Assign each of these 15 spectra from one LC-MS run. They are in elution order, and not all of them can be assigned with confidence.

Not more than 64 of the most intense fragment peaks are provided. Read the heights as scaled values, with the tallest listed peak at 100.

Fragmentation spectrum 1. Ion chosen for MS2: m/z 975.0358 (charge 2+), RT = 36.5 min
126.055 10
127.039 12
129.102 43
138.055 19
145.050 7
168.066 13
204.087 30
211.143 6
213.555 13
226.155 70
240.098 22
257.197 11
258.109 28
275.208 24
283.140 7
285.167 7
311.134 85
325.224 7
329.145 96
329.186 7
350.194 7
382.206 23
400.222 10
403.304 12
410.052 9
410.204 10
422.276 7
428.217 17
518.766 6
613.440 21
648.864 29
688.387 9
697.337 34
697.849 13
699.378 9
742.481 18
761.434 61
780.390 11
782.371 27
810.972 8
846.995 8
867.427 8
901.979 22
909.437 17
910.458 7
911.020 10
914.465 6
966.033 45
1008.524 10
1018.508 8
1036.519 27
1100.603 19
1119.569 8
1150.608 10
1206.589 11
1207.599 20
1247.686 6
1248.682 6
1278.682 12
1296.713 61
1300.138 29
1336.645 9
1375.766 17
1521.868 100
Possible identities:
- EQAVPKPVGGEDEPVK(me)KK - 30%
Ions assigned:
129.102: y1-H2O
226.155: int PK
240.098: b2-H2O
257.197: y2-H2O
258.109: b2
275.208: y2
311.134: b3-H2O
325.224: int VPK
329.145: b3
400.222: a4
410.204: b4-H2O
422.276: int VPKP
428.217: b4
613.440: y5
648.864: y12++
742.481: y6
761.434: y14++
810.972: y15++
901.979: b17++
966.033: parent-H2O++
1100.603: y10
1207.599: b12
1296.713: y12
1336.645: b13
1521.868: y14

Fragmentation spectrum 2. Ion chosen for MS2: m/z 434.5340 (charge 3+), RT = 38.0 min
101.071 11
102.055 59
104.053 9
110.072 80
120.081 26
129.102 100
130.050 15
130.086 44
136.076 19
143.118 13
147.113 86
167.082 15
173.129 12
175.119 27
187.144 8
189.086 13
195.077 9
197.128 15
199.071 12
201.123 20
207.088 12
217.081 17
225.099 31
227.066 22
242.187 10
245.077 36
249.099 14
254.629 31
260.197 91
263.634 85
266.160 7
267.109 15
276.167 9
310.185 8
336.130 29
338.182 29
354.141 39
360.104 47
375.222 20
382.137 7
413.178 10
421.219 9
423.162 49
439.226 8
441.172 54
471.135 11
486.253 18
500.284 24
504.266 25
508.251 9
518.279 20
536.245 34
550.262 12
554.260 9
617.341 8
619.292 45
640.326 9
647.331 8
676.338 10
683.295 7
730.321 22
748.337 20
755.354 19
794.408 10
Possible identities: unknown

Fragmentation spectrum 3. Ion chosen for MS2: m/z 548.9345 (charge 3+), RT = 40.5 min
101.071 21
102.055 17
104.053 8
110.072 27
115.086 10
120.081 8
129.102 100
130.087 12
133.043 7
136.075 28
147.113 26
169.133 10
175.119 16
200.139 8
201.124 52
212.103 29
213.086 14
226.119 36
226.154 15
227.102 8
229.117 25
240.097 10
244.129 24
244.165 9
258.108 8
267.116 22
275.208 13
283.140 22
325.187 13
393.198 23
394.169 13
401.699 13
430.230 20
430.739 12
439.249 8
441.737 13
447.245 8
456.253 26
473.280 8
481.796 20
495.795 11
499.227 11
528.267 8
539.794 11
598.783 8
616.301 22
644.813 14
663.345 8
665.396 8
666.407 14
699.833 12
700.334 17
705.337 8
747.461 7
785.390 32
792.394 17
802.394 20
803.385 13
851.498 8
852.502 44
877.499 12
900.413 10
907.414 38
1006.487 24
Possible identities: no peptide assigned

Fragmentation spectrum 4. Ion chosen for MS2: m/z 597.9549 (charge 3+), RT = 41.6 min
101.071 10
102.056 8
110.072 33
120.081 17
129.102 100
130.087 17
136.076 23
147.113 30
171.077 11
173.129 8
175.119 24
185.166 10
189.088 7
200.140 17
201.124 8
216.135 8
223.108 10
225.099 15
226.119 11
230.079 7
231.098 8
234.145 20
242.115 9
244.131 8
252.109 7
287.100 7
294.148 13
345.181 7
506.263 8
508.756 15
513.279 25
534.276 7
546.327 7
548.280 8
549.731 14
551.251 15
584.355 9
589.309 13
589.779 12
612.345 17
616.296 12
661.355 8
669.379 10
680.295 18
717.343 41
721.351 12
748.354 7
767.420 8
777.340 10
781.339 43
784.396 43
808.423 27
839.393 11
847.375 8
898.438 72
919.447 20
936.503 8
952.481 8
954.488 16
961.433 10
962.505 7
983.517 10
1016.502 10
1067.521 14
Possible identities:
- VREQVGDNITEQQ(deam)M(ox)K - 55%
- VREQVGDNITEQ(deam)QM(ox)K - 45%
Ions assigned, taking the likeliest candidate:
101.071: imm. Q
102.056: imm. E
120.081: b2-NH3++
129.102: y1-H2O
130.087: y1-NH3
147.113: y1
287.100: int GDN
294.148: y2
506.263: b9++
513.279: b4
548.280: b10-NH3++
551.251: y4
584.355: a5
612.345: b5
616.296: y5-CH4SO
680.295: y5
717.343: y6-CH4SO
781.339: y6
784.396: b7
898.438: b8

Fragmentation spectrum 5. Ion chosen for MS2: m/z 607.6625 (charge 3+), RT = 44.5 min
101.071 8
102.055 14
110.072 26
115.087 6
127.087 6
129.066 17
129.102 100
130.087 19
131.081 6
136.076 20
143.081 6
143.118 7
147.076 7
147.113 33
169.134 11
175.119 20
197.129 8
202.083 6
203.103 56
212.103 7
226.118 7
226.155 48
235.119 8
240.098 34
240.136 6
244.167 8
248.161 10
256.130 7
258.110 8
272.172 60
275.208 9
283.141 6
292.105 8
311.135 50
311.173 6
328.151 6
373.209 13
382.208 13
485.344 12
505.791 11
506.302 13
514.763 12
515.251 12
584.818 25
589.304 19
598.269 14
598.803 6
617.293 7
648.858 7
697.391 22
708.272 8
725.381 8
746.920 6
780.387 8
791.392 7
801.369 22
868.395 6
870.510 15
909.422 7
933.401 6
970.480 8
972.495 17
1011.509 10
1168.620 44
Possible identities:
- EQAVPKPVGGED(me)EPVKK - 30%
- EQAVPKPVGGEDE(me)PVKK - 20%
- EQAVPKPVGGE(me)DEPVKK - 20%
- EQAVPKPVGGEDEPVK(me)K - 10%
Ions assigned, taking the likeliest candidate:
101.071: imm. Q
102.055: a1
129.102: y1-H2O
130.087: y1-NH3
147.113: y1
240.098: b2-H2O
258.110: b2
275.208: y2
311.135: b3-H2O
311.173: int PVGG
584.818: y11++
648.858: y12++
697.391: y13++
746.920: y14++
972.495: y9
1168.620: y11

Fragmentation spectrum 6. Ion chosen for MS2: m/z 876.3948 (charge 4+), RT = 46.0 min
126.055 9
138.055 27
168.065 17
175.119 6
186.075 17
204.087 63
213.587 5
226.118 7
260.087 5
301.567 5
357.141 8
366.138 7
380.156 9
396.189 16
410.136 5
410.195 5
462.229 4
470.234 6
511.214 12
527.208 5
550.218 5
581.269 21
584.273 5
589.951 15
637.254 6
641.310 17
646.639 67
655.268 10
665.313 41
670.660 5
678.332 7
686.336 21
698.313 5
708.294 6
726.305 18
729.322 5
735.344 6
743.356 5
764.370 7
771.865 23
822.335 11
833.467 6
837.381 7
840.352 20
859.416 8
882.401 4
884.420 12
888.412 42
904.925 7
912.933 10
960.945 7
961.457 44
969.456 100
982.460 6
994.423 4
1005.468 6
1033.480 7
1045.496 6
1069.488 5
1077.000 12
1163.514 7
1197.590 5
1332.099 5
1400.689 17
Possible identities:
- DGSP(ox)GPQGQPGPSGDSGAP(ox)GPQGNP(ox)GRP(ox)GVQGETGER - 35%
Ions assigned:
175.119: y1
226.118: int PQ
260.087: b3
357.141: int PSGD
396.189: int P(ox)GPQ
462.229: y4
511.214: int PGPSGD
527.208: b6
581.269: int P(ox)GPQGQ
589.951: y17+++
637.254: b7-H2O
646.639: y19+++
655.268: b7
686.336: y13++
743.356: y14++
771.865: y15++
822.335: b9-H2O
840.352: b9
884.420: y17++
888.412: y28+++
912.933: y18++
960.945: y19-NH3++
969.456: y19++
994.423: b11
1033.480: y21++
1045.496: y10
1077.000: y22++
1332.099: y28++

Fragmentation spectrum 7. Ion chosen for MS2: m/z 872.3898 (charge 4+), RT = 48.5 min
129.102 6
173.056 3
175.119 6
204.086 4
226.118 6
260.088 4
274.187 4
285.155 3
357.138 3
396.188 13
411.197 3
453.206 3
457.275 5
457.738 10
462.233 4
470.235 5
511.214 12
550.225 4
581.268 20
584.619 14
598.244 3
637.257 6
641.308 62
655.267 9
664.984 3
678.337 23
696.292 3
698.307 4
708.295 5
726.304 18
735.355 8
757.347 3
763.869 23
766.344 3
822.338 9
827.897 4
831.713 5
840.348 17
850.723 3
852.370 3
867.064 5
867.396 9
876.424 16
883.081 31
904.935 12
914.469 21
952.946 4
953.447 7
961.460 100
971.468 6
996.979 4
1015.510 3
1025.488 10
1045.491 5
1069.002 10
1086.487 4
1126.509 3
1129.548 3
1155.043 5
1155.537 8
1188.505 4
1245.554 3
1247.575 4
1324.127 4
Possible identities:
- DGSP(ox)GPQGQPGPSGDSGAP(ox)GPQGNPGRP(ox)GVQGETGER - 60%
- DGSPGP(ox)QGQPGPSGDSGAP(ox)GPQGNPGRP(ox)GVQGETGER - 10%
Ions assigned, taking the likeliest candidate:
173.056: b2
175.119: y1
226.118: int PQ
260.088: b3
285.155: int GVQ
357.138: int PSGD
396.188: int P(ox)GPQ
411.197: int PQGQ
453.206: int P(ox)GPQG
462.233: y4
511.214: int PGPSGD
581.268: int P(ox)GPQGQ
584.619: y17+++
637.257: b7-H2O
641.308: y19+++
655.267: b7
664.984: y20+++
678.337: y13++
735.355: y14++
763.869: y15++
822.338: b9-H2O
827.897: y16++
831.713: y26+++
840.348: b9
850.723: y27+++
876.424: y17++
883.081: y28+++
904.935: y18++
952.946: y19-NH3++
953.447: y19-NH3++ 13C
961.460: y19++
996.979: y20++
1025.488: y21++
1045.491: y10
1069.002: y22++
1126.509: y23++

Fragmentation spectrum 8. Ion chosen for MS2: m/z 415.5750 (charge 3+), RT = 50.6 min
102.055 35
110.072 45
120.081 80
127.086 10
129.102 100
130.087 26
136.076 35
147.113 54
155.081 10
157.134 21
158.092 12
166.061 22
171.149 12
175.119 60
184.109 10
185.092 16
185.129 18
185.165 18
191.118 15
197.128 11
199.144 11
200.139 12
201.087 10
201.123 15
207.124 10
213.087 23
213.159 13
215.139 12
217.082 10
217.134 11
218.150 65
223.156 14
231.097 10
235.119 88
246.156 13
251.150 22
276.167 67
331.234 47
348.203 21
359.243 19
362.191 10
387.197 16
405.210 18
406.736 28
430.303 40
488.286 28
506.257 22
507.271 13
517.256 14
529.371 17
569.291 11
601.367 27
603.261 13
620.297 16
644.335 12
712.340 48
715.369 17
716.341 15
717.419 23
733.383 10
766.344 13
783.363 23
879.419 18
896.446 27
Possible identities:
- LKD(me)ESEVVIAK - 45%
- LKDE(me)SEVVIAK - 30%
- LK(me)DESEVVIAK - 10%
Protein match: Protein disulfide-isomerase (DPMN_114495, A0A9D4QRL5)
Ions assigned, taking the likeliest candidate:
102.055: imm. E
129.102: y1-H2O
130.087: y1-NH3
147.113: y1
200.139: y2-H2O
201.123: y2-NH3
218.150: y2
331.234: y3
430.303: y4
529.371: y5
569.291: b5-H2O
716.341: b6

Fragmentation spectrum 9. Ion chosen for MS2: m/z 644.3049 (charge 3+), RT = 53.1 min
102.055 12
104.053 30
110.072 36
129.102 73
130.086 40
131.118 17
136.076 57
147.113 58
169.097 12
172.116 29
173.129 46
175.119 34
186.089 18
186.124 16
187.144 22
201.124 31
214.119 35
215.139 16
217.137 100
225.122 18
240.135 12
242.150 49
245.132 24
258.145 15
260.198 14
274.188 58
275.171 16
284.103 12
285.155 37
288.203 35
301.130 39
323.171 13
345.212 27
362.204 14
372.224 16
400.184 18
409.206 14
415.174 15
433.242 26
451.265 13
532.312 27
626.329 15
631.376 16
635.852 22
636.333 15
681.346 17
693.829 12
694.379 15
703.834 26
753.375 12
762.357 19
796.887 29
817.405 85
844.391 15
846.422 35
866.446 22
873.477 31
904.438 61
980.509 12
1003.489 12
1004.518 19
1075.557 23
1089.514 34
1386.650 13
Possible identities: no confident match

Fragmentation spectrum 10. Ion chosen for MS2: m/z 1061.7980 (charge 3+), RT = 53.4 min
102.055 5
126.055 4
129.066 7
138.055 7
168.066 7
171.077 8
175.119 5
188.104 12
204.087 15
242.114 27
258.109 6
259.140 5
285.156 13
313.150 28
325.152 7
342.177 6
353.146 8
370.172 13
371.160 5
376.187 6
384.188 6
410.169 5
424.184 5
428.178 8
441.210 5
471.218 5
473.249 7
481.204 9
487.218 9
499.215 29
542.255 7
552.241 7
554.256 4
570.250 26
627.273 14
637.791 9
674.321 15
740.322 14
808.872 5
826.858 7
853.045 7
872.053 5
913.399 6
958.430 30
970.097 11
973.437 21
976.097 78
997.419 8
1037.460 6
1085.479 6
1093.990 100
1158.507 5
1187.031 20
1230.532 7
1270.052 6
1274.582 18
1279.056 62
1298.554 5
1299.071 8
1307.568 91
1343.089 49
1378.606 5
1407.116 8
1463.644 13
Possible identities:
- AGEP(ox)GAAGPSGEP(ox)GTP(ox)GERGEPGFP(ox)GEGGSP(ox)GQR - 75%
Ions assigned:
102.055: imm. E
129.066: b2
171.077: int P(ox)G
175.119: y1
242.114: int P(ox)GA
258.109: b3
313.150: int P(ox)GAA
353.146: b4-H2O
370.172: int P(ox)GAAG
371.160: b4
410.169: b5-H2O
428.178: b5
471.218: a6
473.249: y4
481.204: b6-H2O
487.218: y10++
499.215: b6
542.255: a7
552.241: b7-H2O
570.250: b7
627.273: b8
637.791: y13++
674.321: y7
808.872: y16++
958.430: y19++
973.437: y10
976.097: y31+++
997.419: b12
1037.460: y21++
1085.479: y22-NH3++
1093.990: y22++
1158.507: y23++
1187.031: y24++
1230.532: y25++
1270.052: y26-H2O++
1274.582: y13
1279.056: y26++
1298.554: y27-H2O++
1299.071: y27-NH3++
1307.568: y27++
1343.089: y28++
1378.606: y29++
1407.116: y30++
1463.644: y31++

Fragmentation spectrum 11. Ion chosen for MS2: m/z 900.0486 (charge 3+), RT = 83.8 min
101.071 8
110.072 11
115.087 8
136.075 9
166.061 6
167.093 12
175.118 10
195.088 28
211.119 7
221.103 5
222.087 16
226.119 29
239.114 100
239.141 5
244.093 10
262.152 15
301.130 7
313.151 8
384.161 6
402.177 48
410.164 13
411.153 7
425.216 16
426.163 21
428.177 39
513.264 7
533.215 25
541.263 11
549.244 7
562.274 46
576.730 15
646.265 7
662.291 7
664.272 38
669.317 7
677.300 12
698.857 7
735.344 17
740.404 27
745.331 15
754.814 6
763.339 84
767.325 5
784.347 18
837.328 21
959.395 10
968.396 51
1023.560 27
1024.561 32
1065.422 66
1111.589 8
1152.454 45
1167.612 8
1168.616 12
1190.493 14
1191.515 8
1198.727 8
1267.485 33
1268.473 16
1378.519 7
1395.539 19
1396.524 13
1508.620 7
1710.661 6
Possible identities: no peptide assigned

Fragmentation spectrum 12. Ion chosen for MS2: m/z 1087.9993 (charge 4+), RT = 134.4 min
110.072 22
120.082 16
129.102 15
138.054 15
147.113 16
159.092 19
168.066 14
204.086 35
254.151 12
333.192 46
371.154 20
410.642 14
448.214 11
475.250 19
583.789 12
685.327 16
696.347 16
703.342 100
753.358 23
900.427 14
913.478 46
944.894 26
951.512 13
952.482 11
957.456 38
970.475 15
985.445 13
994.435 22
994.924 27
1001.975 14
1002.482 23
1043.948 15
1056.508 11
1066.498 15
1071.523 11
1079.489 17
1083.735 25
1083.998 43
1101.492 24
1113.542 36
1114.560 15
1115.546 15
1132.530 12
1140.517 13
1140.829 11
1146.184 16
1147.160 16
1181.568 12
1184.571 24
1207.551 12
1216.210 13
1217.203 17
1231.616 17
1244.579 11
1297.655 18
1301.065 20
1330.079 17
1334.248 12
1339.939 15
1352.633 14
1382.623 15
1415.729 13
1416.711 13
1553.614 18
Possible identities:
- MEQNYDREEEAGTPTHVVNWVN(deam)GVLQGEHDPIPGTDWK - 75%
- MEQNYDREEEAGTPTHVVN(deam)WVNGVLQGEHDPIPGTDWK - 10%
Protein match: Calponin-homology (CH) domain-containing protein (DPMN_010357, A0A9D4S1G5)
Ions assigned, taking the likeliest candidate:
110.072: imm. H
129.102: y1-H2O
147.113: y1
159.092: imm. W
333.192: y2
371.154: int PGTD
448.214: y3
685.327: y6-H2O
703.342: y6
913.478: y8
944.894: b16++
957.456: b25+++
994.435: b17++
1043.948: b18++
1066.498: y19-NH3++
1083.735: parent-NH3++++
1146.184: b30+++
1181.568: y21++
1216.210: b32+++
1301.065: b22++
1553.614: b13

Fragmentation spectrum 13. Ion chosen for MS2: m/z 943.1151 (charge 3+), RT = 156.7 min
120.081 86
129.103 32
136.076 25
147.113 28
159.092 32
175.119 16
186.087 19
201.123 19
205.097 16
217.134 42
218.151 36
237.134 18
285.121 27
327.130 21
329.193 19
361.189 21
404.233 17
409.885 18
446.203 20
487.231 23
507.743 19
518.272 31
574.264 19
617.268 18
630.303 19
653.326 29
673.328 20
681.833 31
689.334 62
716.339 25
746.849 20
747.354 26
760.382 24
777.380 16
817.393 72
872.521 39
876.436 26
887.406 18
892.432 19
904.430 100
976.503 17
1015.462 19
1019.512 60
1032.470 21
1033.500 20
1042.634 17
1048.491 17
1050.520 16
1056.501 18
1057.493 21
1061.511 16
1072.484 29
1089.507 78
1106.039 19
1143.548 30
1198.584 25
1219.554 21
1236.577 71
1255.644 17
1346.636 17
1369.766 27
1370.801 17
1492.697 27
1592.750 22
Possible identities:
- (carb)-SGPFGQVFRPDNFVFGQSGAGNNWAK - 85%
Formula: C128H179N37O37 | Precursor mass error: -1.0 ppm | Cleavages seen: 18 of 25 | Residues the ladder does not order: S1-P3, G5-Q6, F8-R9, P10-N12, G21-N22
Ions assigned:
120.081: imm. F
129.103: y1-H2O
147.113: y1
159.092: imm. W
186.087: int GQ
201.123: y2-NH3
205.097: int FG
218.151: y2
285.121: b3
327.130: int PDN
361.189: int NFV
404.233: y3
507.743: y10-H2O++
518.272: y4
617.268: b6
673.328: b12++
689.334: y6
716.339: b7
746.849: b13++
747.354: b13++ 13C
760.382: y7
817.393: y8
887.406: y9-NH3
904.430: y9
1015.462: y10-NH3
1019.512: b9
1032.470: y10
1056.501: y19++
1061.511: b20-NH3++
1072.484: y11-NH3
1089.507: y11
1106.039: y20++
1198.584: y22++
1219.554: y12-NH3
1236.577: y12
1492.697: b13

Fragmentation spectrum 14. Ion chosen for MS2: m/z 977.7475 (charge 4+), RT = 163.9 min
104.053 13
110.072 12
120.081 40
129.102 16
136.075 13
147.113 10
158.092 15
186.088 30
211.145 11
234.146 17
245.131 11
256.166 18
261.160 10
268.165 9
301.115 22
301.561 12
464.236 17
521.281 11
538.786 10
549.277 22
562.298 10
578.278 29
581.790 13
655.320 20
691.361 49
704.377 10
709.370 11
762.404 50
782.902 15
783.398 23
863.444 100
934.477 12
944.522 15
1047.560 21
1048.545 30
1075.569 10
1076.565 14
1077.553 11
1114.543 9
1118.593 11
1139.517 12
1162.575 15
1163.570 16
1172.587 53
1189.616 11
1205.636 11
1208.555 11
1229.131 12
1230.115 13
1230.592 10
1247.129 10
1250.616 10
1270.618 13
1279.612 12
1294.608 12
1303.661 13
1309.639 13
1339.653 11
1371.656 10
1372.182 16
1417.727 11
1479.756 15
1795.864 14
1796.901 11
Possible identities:
- AAIPN(deam)HVIQMLNNFPSNLHPMSQFSAAITALNTESK - 65%
- AAIPNHVIQMLN(deam)NFPSNLHPMSQFSAAITALNTESK - 15%
- AAIPNHVIQMLNN(deam)FPSNLHPMSQFSAAITALNTESK - 10%
Ions assigned, taking the likeliest candidate:
104.053: imm. M
110.072: imm. H
120.081: imm. F
129.102: y1-H2O
147.113: y1
211.145: int IP
234.146: y2
245.131: int ML
256.166: b3
464.236: y4
538.786: b10++
549.277: int PSNLH
562.298: int PN(deam)HVI
578.278: y5
691.361: y6
704.377: b7
709.370: b13++
762.404: y7
782.902: b14++
783.398: b14++ 13C
863.444: y8
1047.560: y10
1076.565: b10
1118.593: y11
1162.575: b21-NH3++
1163.570: y22-H2O++
1172.587: y22++
1189.616: b11
1205.636: y12
1294.608: y24-NH3++
1303.661: b12
1417.727: b13
1795.864: y17

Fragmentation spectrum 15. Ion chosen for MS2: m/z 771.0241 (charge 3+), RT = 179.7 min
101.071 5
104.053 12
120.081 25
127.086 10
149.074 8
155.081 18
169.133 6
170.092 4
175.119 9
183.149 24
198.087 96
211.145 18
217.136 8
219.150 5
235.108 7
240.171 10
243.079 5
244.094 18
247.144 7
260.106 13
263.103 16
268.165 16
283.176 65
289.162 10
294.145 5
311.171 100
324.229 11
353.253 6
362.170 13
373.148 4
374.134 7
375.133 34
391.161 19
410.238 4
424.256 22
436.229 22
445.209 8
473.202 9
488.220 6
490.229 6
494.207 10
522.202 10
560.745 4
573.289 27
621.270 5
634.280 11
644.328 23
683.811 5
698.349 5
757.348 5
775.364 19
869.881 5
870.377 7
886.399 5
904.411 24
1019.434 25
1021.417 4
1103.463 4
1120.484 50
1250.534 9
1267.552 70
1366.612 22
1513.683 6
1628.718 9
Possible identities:
- (carb)-GPLLMQDFVFTDEMAHFNR - 85%
Formula: C103H151N27O30S2 | Precursor mass error: -2.5 ppm | Cleavages seen: 16 of 18 | Protein match: Catalase (DPMN_042143, A0A9D4HWP6) | Residues the ladder does not order: G1-P2, M5-Q6
Ions assigned:
101.071: imm. Q
104.053: imm. M
120.081: imm. F
170.092: a2
175.119: y1
183.149: int PL-CO
198.087: b2
211.145: int PL
219.150: int FV-CO
235.108: int DF-CO
244.094: int QD
247.144: int FV
260.106: int MQ
263.103: int DF
283.176: a3
289.162: y2
311.171: b3
324.229: int PLL
362.170: int DFV
375.133: int MQD
391.161: int QDF
424.256: b4
436.229: y3
488.220: int LMQD
490.229: int QDFV
522.202: int MQDF
560.745: y9++
573.289: y4
634.280: y10++
644.328: y5
683.811: y11++
698.349: int PLLMQD
757.348: y12++
775.364: y6
869.881: y14-H2O++
870.377: y14-NH3++
886.399: y7-H2O
904.411: y7
1019.434: y8
1103.463: y9-NH3
1120.484: y9
1250.534: y10-NH3
1267.552: y10
1366.612: y11
1513.683: y12
1628.718: y13

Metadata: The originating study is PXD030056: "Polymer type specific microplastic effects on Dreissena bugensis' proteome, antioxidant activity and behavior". The sample was taken from Dreissena rostriformis bugensis. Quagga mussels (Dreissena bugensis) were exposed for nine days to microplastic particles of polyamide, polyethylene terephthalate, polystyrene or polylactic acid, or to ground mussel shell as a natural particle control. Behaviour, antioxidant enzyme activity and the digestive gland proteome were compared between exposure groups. Conditions of this sample: material: digestive gland. Digestion enzyme: trypsin. Tandem mass spectra were obtained on Q Exactive HF-X.